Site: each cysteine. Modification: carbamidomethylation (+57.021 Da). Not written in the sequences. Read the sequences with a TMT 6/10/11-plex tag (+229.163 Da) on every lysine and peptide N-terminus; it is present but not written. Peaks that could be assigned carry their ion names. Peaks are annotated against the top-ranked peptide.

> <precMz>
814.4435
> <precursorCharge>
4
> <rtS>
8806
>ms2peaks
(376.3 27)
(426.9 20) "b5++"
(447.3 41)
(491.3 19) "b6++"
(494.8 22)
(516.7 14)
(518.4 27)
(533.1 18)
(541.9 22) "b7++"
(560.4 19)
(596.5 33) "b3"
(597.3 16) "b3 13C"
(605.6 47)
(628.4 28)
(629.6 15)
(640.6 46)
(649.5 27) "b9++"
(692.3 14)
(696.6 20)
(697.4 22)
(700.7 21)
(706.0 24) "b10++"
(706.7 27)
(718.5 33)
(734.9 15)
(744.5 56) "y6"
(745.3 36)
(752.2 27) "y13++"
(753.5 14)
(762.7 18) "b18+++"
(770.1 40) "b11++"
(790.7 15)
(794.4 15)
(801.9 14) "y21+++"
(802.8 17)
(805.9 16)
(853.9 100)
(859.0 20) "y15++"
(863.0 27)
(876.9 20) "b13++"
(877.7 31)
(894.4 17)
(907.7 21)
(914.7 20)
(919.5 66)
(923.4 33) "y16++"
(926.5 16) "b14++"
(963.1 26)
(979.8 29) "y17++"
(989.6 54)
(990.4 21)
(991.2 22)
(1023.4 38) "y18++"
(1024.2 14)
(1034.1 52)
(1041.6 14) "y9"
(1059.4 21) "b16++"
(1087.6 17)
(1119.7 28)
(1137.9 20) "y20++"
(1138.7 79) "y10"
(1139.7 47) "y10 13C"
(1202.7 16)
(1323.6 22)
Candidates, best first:
1. QTHQQETQSIQVDVQHPALIPVLRPY - 0.99
Modifications: only the fixed ones | Elemental formula: C142[13C]4H233N40[15N]O43 | Calculated mass: 3253.7410 Da | Error: +1.2 ppm | Explained intensity: 37% | Cleavages seen: 14 of 25 | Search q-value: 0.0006 | Protein: E3 ubiquitin-protein ligase SHPRH (SHPRH, Q149N8) | Protein's organism: Homo sapiens | Termini: one end was not made by the enzyme

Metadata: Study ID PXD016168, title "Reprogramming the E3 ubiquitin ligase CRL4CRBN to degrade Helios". Sample from Homo sapiens. Sample conditions: run type: fraction series; strain: Jurkat; material: cells; health: T-cell acute lymphoblastic leukemia cell line; time: 4 hours; tmt channels: vehicle (DMSO) x3, ALV1 1 µM, ALV2 1 µM; fraction: 7. Digestion: trypsin. Run on Orbitrap Fusion Lumos, fragmented with CID. Low-resolution MS/MS; allow 0.5 m/z on fragment masses.